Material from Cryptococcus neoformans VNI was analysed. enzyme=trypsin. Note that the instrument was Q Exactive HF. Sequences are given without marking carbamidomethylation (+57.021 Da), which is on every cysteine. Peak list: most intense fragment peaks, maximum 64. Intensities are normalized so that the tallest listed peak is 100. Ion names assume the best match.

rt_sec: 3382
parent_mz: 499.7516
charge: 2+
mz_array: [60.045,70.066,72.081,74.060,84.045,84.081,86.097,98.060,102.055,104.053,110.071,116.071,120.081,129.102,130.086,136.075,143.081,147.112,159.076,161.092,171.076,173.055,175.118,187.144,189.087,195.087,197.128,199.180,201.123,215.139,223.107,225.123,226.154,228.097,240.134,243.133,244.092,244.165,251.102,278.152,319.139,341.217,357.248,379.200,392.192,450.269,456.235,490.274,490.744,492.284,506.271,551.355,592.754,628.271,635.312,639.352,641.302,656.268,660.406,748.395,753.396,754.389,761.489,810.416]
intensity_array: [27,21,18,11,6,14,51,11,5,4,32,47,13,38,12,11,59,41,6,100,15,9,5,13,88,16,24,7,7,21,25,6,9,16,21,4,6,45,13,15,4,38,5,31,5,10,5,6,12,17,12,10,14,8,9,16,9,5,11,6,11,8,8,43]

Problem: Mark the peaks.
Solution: y(1) (147.112), y(2) (278.152), y(3) (379.200), y(4) (492.284), y(5) (639.352), y(6) (753.396), y(7) (810.416), y(8) 2+ (456.235), b(2) (189.087), y(1)-H2O (129.102), y(1)-NH3 (130.086), b(2)-H2O (171.076), b(3)-H2O (228.097), a(1) (60.045), a(2) (161.092), precursor-H2O 2+ (490.744), TG internal (159.076), LT-CO internal (187.144), LT-H2O internal (197.128), LT internal (215.139), GNF internal (319.139), Imm-T (74.060), Imm-K-NH3 (84.081), Imm-L/I (86.097), Imm-M (104.053), Imm-F (120.081)

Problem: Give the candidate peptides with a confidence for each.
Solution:
- STGNFLTMK (almost certain, 99%)

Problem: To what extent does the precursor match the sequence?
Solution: The theoretical value, m/z 499.7524, yields a relative error of -1.6 ppm.